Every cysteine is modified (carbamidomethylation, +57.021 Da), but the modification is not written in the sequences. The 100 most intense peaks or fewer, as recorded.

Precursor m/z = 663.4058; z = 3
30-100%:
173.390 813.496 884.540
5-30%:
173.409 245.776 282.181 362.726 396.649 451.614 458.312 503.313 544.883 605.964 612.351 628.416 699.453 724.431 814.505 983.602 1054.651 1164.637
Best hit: QAAINLLPLAVANAAVLAVR
Estimated confidence: 0.90
Other contenders: -
Modifications: none
Formula: C90H158N26O24
Matched intensity: 49%
Bonds covered: 8 of 19
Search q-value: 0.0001
Protein match: biotin--[biotin carboxyl-carrier protein] ligase (birA, A0A0D8FXV8)
Taxon: Ferrimicrobium acidiphilum
Residues the ladder does not order: Q1-L7, P8-L9, A15-V16, L17-R20
Matched peaks: internal PLA at 282.181, y4+ at 458.312, y6+ at 628.416, y7+ at 699.453, b7+ at 724.431, y8+ at 813.496, y8+ isotope at 814.505, y9+ at 884.540, y10+ at 983.602, y11+ at 1054.651

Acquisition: Organism of origin: Ferrimicrobium acidiphilum DSM 19497. The proteins had been digested by trypsin. Fragment spectra were generated by HCD and measured on Orbitrap Fusion.